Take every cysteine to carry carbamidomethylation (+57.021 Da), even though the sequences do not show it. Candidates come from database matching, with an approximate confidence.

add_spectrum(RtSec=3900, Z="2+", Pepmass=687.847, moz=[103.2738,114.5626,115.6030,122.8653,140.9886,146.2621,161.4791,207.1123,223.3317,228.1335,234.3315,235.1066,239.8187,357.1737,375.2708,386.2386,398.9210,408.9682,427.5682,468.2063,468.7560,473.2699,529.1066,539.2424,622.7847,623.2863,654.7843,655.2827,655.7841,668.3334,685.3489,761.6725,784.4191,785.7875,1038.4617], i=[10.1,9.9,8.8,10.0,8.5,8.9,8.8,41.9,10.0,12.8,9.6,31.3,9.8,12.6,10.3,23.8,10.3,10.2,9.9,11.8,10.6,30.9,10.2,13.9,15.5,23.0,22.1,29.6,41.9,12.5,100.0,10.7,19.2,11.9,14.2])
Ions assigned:
386.24  y4
473.27  y5
685.35  y7
784.42  y8
235.11  b2
207.11  a2
228.13  IN internal
357.17  INE internal
468.21  PDSPA internal
539.24  PDSPAA internal
Peptide candidates: {"SFINEVPDSPAAK": "fairly confident"}
Modifications: none
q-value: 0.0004
Protein: NUBP iron-sulfur cluster assembly factor 1, cytosolic (NUBP1, A0A671XUI6)
Organism: Sparus aurata
Order not fixed by the main ion series: S1-F2, I3-E5, P7-D8, P10-K13

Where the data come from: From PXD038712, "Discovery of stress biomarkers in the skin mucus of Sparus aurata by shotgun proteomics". Sample organism: Sparus aurata. Sample details: material: skin mucus; treatment: hypoxia. Proteins were digested with trypsin. MS/MS acquired on Q Exactive.